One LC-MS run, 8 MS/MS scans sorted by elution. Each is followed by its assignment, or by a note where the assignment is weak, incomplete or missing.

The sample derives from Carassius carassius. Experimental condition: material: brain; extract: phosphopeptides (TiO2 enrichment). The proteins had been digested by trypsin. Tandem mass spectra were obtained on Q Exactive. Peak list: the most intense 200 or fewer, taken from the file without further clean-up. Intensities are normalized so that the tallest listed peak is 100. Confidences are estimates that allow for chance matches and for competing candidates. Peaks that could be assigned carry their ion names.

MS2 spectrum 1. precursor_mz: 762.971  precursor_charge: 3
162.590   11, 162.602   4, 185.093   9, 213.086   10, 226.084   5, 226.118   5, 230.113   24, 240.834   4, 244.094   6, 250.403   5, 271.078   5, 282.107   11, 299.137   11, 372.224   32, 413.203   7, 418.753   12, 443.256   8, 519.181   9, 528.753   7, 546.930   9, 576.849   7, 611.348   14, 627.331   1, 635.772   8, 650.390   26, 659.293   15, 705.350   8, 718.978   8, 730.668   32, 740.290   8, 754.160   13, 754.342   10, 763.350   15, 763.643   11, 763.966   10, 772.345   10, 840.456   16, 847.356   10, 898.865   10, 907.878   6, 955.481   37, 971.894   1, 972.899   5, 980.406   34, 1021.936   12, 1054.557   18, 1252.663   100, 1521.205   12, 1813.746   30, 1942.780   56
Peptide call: not identified

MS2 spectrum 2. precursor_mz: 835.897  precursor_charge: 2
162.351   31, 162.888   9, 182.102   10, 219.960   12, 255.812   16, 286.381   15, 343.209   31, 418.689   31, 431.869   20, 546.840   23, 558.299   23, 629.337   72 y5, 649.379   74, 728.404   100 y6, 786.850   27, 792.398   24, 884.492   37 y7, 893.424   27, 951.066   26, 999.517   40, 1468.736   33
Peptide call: DY[Phospho]ETVVRVRPNDK (confidence 0.15); or DYET[Phospho]VVRVRPNDK (confidence 0.15)

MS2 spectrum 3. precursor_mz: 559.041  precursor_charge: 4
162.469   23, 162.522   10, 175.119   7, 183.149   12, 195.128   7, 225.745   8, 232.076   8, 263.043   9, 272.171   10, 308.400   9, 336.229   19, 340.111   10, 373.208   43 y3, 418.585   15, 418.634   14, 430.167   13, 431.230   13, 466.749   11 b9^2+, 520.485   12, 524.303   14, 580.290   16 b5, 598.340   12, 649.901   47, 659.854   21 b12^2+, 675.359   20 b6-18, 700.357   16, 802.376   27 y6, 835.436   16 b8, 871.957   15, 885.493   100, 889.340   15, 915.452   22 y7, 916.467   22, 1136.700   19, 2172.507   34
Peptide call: DKAQHIAAPLC[Carbamidomethyl]LLYEHPEK (confidence 0.90)
Molecular formula: C100H157N27O29S; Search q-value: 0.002

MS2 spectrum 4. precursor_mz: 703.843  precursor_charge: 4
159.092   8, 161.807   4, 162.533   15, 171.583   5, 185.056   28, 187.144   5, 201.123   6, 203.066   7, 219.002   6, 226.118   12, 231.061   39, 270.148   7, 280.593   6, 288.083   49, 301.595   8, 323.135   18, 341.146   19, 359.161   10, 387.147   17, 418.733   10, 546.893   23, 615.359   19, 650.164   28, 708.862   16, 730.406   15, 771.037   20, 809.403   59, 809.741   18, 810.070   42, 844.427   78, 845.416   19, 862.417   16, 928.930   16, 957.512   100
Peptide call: no confident match

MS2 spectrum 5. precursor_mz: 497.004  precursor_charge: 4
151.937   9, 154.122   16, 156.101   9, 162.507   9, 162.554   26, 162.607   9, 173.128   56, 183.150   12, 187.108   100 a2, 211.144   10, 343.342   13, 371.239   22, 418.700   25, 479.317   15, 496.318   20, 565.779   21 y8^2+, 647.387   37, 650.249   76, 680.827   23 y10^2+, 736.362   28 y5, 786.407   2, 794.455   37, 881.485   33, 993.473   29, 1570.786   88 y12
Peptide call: DVSLPLTEHKEPWFMR (confidence 0.80)

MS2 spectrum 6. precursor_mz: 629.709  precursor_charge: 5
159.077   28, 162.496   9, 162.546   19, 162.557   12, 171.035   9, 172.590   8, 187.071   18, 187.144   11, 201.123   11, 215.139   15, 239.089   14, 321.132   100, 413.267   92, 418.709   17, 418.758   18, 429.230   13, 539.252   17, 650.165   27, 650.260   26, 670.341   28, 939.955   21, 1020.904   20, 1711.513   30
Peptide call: unassigned

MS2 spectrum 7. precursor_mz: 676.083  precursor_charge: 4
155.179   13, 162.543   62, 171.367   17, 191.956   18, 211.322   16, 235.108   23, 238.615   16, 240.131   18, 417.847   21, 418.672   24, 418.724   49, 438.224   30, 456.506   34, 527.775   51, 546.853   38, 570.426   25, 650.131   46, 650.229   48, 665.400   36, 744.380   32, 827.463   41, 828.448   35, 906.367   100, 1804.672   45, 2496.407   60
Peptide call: no reliable match

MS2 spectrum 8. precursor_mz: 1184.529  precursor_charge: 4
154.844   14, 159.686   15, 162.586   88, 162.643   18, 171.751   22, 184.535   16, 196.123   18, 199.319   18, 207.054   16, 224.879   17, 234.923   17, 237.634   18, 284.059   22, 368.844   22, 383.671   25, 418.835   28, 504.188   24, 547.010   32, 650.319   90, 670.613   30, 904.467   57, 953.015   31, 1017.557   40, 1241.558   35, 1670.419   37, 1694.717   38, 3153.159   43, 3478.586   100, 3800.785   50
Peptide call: unassigned